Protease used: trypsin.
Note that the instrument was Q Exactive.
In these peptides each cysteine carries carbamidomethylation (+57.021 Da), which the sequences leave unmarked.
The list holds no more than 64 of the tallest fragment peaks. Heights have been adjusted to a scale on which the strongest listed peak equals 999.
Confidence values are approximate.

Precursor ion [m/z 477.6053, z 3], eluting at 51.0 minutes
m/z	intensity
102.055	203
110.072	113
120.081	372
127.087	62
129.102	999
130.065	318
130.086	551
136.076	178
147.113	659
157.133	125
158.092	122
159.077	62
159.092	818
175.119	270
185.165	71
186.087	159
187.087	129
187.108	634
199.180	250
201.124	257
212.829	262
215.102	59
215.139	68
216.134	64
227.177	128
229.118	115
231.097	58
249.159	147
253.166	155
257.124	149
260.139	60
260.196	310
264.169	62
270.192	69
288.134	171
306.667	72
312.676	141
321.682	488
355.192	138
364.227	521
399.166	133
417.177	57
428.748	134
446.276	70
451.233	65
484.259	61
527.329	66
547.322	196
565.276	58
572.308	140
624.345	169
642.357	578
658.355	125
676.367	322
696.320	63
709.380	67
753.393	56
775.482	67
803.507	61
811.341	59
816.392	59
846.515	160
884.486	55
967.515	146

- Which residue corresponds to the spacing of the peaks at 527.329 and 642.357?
  The gap comes to 115.028. The residue that fits is aspartate (D), residue mass 115.027.

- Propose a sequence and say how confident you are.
  LRKEDIETWLK
ID confidence: high, 99%
Other contenders: none in contention

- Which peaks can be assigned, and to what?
  102.055: E immonium
127.087: b2-NH3++
129.102: y1-H2O
130.086: y1-NH3
147.113: y1
159.092: W immonium
201.124: int. DI-CO
229.118: int. DI
231.097: int. ET
253.166: b2-NH3
260.139: int. TW-CO
260.196: y2
264.169: b4++
270.192: b2
288.134: int. TW
312.676: b5-H2O++
321.682: b5++
399.166: int. ETW-H2O
417.177: int. ETW
446.276: y3
484.259: b8-H2O++
527.329: b4
547.322: y4
572.308: y9-H2O++
624.345: b5-H2O
642.357: b5
658.355: y5-H2O
676.367: y5
884.486: b7
967.515: b8-H2O

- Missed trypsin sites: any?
  Cleavage was missed after R2 and K3, for a total of 2.

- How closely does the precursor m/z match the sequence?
  The error is +0.8 ppm relative to the theoretical m/z of 477.6049.